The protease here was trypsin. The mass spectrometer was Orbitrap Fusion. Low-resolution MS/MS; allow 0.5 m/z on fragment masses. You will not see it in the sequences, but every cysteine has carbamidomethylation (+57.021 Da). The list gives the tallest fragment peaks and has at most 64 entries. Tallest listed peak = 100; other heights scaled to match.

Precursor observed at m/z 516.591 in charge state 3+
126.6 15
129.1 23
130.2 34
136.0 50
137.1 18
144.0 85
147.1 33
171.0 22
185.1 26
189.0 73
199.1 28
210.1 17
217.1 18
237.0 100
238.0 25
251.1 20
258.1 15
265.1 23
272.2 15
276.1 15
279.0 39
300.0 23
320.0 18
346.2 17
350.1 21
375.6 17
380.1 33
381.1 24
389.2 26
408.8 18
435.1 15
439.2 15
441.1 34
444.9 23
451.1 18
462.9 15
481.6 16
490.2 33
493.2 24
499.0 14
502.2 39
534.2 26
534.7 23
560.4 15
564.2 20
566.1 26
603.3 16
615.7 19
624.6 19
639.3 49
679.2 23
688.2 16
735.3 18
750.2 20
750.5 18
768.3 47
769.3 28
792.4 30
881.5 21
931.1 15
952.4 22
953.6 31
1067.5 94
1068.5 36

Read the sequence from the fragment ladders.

The precursor m/z of 516.591 at charge 3+ translates to a neutral mass of 1546.751 Da.

From a start of water plus a proton (19.018), the y ions read from the C-terminal end:
y1 147.1: +128.1 = K/Q
y2 276.1: +129.0 = E
y3 389.2: +113.1 = L/I
y4 502.2: +113.0 = L/I
y5 639.3: +137.1 = H
y6 768.3: +129.0 = E
y7 881.5: +113.2 = L/I
y8 952.4: +70.9 = A
y9 1067.5: +115.1 = D
Delta mass, final y ion to intact peptide (MH+): 480.3 = a gap of unknown composition

So far the sequence reads <480.3>DALEHLLE(K/Q), with masses in place of the unread parts. Leu and Ile weigh the same, so both are written L.

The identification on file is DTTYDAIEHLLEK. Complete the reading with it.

Gap 480.3 -> DTTY (480.186)
Whole peptide: calculated 1546.752 Da, measured 1546.751.

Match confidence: 99%
Peak identities:
Y immonium	136.0
y1	147.1
a2	189.0
b2-18	199.1
b2	217.1
y2-18	258.1
y2	276.1
b3-18	300.0
y3	389.2
y7(2+)	441.1
y4	502.2
y9(2+)	534.2
y10(2+)	615.7
y5	639.3
y6	768.3
y6 M+1	769.3
y7	881.5
y8	952.4
y9	1067.5
y9 M+1	1068.5